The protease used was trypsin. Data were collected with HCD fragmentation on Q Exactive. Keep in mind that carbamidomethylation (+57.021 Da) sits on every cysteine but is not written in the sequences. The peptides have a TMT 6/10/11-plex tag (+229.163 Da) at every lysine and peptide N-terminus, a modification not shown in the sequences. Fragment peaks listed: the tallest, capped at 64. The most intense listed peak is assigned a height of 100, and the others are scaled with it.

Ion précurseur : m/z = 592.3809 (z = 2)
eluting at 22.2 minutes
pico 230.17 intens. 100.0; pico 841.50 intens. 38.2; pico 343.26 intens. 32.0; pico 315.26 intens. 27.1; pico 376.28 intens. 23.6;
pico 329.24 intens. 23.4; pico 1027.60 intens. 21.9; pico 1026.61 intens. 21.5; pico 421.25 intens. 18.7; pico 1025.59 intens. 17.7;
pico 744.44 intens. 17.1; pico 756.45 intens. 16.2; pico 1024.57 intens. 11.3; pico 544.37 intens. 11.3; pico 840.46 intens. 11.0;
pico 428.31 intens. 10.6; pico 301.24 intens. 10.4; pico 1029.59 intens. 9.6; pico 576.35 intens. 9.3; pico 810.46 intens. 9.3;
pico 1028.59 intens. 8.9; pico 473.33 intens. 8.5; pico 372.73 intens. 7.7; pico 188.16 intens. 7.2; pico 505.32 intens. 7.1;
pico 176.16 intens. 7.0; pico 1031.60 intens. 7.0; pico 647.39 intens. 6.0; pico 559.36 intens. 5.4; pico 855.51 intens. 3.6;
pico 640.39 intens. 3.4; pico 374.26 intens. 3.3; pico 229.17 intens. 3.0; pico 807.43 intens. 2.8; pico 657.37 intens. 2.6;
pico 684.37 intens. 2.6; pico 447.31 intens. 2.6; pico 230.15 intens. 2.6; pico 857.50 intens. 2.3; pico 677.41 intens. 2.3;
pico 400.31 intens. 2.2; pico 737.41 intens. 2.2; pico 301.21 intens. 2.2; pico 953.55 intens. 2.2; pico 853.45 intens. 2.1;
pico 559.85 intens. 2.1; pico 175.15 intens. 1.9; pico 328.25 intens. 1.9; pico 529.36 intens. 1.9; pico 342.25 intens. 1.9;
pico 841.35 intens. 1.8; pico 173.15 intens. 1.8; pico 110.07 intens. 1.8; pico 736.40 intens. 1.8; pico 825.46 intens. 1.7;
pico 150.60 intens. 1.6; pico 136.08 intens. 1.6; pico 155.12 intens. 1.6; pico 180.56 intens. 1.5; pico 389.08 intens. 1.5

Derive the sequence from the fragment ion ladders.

The precursor ion (m/z 592.3809, charge 2+) has a neutral mass of 1182.747 Da.

The y ladder begins at 19.018 (water plus a proton) and is read from the C-terminus:
y1 376.28: +357.26 = K(+229.16)
y2 505.32: +129.04 = E
y3 576.35: +71.03 = A
y4 647.39: +71.04 = A
y5 744.44: +97.05 = P
y6 841.50: +97.06 = P
Step from the final y ion to the whole peptide (MH+): 342.25 = L/I with the terminal +229.16

Peptide match LPPAAEK; calc. mass 1182.738 Da. Caveat: nothing in these steps tells L from I.

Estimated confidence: almost certain
Explained peaks: 230.17 [tag ion], 841.50 [y(6)], 343.26 [b(1)], 315.26 [a(1)], 376.28 [y(1)], 421.25 [y(6) 2+], 744.44 [y(5)], 576.35 [y(3)], 372.73 [y(5) 2+], 505.32 [y(2)], 647.39 [y(4)]